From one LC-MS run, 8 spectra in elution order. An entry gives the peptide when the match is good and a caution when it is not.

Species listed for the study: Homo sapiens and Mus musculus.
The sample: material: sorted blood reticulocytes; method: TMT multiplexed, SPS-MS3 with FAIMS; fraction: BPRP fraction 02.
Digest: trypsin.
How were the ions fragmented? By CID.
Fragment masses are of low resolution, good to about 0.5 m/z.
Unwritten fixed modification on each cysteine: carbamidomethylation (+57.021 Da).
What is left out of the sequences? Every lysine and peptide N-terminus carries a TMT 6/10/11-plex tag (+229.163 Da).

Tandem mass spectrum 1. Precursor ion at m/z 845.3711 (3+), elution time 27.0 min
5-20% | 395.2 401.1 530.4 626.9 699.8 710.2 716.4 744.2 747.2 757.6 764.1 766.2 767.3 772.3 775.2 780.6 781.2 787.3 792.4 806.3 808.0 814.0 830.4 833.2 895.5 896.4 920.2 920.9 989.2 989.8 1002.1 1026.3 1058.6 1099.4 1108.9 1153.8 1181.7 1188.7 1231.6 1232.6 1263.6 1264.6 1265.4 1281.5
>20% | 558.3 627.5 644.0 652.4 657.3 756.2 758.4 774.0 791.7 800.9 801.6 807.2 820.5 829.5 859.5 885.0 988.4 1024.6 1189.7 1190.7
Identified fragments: none made
Proposed peptide: no peptide assigned

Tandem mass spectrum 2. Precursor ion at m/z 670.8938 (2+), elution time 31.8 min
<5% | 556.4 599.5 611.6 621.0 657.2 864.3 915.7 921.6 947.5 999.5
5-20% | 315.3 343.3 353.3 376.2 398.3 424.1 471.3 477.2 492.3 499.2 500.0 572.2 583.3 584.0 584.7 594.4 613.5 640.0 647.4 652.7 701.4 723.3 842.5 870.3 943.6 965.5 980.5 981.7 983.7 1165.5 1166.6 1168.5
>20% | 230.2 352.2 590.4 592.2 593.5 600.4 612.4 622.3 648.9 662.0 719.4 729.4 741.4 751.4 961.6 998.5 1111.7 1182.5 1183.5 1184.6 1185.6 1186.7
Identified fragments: 376.2 is y1; 477.2 is y2; 590.4 is y3; 719.4 is y4; 998.5 is y6; 343.3 is b1; 471.3 is b2; 622.3 is b3; 751.4 is b4; 864.3 is b5; 965.5 is b6; 701.4 is y4-18; 980.5 is y6-18; 947.5 is b6-18; 315.3 is a1; 723.3 is a4; 662.0 is p-18^2; 999.5 is y6 isotope
Proposed peptide: LQEEITK and a sodium ion in place of a proton (+21.982 Da), position not fixed by the fragments [probable, 90%]

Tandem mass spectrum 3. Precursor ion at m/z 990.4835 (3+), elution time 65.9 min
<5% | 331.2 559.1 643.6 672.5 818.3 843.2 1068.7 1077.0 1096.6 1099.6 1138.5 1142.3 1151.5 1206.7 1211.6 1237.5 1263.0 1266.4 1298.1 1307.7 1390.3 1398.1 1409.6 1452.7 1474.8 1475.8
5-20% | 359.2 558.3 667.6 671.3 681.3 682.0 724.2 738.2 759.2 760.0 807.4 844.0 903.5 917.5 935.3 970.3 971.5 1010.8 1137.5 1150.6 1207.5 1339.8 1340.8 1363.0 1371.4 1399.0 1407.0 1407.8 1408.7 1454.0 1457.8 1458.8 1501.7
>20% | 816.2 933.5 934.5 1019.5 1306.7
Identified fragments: none made
Proposed peptide: none found

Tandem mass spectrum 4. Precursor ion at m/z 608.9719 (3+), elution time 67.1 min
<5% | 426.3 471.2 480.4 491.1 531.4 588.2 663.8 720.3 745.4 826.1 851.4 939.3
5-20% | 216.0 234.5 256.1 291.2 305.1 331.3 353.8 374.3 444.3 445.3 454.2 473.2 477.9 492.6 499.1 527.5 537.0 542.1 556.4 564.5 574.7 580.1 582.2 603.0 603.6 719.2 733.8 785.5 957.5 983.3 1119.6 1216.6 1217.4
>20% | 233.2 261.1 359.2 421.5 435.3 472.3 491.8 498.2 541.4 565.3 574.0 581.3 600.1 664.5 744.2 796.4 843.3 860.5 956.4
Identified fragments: 498.2 is y4; 744.2 is y6; 843.3 is y7; 956.4 is y8; 1119.6 is y9; 1216.6 is y10; 733.8 is y12^2; 359.2 is b1; 472.3 is b2; 305.1 is b3^2; 353.8 is b4^2; 435.3 is b5^2; 491.8 is b6^2; 541.4 is b7^2; 664.5 is b9^2; 796.4 is b11^2; 860.5 is b12^2; 216.0 is y2-18; 454.2 is b2-18; 331.3 is a1; 444.3 is a2; 581.3 is a3; 603.0 is p-18^3; 473.2 is b2 isotope; 499.1 is y4 isotope; 745.4 is y6 isotope; 957.5 is y8 isotope
Proposed peptide: EIHPYLVMDLEQS + a sodium ion in place of a proton (+21.982 Da) (site open) [probable, 90%]

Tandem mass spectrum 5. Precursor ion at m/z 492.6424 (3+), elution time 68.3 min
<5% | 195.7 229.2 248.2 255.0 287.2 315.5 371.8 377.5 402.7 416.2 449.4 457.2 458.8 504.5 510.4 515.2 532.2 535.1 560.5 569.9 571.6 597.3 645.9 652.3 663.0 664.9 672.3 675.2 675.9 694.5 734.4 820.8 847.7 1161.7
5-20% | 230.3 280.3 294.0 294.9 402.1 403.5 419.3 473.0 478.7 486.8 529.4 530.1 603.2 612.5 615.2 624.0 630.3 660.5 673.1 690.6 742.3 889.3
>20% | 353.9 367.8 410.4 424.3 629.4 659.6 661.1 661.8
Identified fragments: 419.3 is y3; 532.2 is y4; 629.4 is y5; 742.3 is y6; 371.8 is y6^2; 889.3 is y7; 294.0 is b1^2; 734.4 is b2; 367.8 is b2^2; 847.7 is b3; 424.3 is b3^2; 473.0 is b4^2; 529.4 is b5^2; 255.0 is y2-17; 402.1 is y3-17; 630.3 is y5 isotope
Proposed peptide: KFLPLFD(-18.01)R [uncertain, 50%]

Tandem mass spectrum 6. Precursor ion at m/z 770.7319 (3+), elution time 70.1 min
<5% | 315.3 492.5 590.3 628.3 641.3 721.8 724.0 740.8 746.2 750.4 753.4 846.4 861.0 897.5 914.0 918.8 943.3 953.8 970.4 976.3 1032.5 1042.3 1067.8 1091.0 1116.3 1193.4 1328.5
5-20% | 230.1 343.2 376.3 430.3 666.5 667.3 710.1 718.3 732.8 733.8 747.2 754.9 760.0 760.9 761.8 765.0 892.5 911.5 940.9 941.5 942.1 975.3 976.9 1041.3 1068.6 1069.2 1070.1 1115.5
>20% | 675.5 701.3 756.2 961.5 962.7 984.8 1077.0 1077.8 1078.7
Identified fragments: none made
Proposed peptide: unknown

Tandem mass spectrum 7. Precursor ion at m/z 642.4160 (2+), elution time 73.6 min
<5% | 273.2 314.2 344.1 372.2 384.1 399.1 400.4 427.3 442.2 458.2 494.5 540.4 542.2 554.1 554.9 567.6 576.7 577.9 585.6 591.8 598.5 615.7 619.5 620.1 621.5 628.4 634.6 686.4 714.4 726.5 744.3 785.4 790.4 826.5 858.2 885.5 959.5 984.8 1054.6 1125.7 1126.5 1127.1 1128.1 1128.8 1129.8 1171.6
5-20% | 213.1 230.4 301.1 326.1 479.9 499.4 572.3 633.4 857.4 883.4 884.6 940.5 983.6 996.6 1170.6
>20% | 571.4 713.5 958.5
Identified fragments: 571.4 is y5; 686.4 is y6; 884.6 is y8; 983.6 is y9; 301.1 is b1; 400.4 is b2; 499.4 is b3; 598.5 is b4; 713.5 is b5; 826.5 is b6; 996.6 is b8; 273.2 is a1; 633.4 is p-18^2; 572.3 is y5 isotope; 714.4 is b5 isotope; 885.5 is y8 isotope; 984.8 is y9 isotope
Proposed peptide: AVVVDLGLIR [secure, 99%]
Theoretical neutral mass: 1282.8176 Da
Bond coverage: 7 of 9

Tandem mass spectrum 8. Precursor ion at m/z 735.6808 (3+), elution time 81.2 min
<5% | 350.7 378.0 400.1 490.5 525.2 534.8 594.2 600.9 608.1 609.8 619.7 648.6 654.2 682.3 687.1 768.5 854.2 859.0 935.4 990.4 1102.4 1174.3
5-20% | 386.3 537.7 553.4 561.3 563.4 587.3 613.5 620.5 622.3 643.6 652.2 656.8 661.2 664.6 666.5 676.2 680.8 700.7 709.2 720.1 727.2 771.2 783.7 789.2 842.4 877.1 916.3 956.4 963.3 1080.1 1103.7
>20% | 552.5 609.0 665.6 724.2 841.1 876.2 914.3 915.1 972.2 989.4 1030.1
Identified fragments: 400.1 is y3; 661.2 is y5; 789.2 is y6; 876.2 is y7; 989.4 is y8; 1102.4 is y9; 587.3 is b3; 842.4 is b6; 956.4 is b7; 552.5 is b8^2; 609.0 is b9^2; 665.6 is b10^2; 972.2 is b15^2; 682.3 is b4-18; 656.8 is b10-18^2 or b10-17^2; 877.1 is y7 isotope; 990.4 is y8 isotope
Proposed peptide: NENLAANFLLSQNFDDE with a sodium ion in place of a proton (+21.982 Da) (unlocalised) [probable, 90%]